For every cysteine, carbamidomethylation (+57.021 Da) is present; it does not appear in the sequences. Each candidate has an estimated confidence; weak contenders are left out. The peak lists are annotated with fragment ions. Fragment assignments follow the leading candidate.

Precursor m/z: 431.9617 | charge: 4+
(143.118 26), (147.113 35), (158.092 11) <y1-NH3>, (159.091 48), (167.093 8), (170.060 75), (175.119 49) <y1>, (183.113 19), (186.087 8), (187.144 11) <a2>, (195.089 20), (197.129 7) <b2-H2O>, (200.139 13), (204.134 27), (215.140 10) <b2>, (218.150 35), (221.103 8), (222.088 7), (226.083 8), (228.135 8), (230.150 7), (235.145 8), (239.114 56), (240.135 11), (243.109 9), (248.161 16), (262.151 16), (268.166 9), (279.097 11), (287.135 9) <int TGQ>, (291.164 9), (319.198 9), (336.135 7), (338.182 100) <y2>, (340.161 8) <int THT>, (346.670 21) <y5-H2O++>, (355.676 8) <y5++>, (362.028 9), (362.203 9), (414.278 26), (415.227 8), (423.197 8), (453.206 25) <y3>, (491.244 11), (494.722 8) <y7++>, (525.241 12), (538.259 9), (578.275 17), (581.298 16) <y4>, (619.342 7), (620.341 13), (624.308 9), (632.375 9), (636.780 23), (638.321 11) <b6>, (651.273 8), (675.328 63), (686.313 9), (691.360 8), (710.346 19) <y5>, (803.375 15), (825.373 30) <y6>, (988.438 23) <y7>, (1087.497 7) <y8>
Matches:
- ITHTGQVYDEKDYR | 0.99
Modified residues: none
Elemental formula: C75H113N21O26
Calculated monoisotopic mass: 1723.8166 Da
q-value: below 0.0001
Taxon: Rattus norvegicus
Observed mass: 1723.818 Da
Order taken from the database: I1-T2, H3-Q6

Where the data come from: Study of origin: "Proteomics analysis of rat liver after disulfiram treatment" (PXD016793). The sample analysed here came from Rattus norvegicus. Experimental condition: strain: Sprague-Dawley; material: liver; treatment: none (standard diet alone); dose: 0 mg/kg body weight; medium: standard diet; time: 12 weeks. Proteolysis: trypsin. Data were collected with HCD fragmentation on Q Exactive.